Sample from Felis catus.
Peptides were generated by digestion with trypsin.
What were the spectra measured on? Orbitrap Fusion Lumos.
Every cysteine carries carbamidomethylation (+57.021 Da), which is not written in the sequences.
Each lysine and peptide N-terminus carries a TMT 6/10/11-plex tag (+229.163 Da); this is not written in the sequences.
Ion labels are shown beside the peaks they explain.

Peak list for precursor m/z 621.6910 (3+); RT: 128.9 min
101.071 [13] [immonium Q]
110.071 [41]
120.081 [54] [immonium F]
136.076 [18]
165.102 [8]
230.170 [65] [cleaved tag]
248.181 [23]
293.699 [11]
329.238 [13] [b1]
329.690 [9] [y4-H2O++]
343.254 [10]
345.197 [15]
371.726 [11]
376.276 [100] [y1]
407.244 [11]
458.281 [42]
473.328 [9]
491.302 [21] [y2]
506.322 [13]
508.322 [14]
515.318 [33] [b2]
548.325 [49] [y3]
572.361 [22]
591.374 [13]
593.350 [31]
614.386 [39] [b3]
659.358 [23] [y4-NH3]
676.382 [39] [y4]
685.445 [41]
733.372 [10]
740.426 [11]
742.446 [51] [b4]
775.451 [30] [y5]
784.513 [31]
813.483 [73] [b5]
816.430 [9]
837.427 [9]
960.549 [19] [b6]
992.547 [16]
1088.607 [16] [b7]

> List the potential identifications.
VWVQAFQVQGDK (99%)

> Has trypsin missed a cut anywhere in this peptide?
Missed sites: 0.

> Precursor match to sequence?
The theoretical m/z is 621.6891, which gives an error of +3.0 ppm.

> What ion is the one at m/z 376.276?
m/z: 376.276 | Ion: y1 | Description: the last residue (K), charge 1+

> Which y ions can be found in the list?
y1, y2, y3, y4 and y5.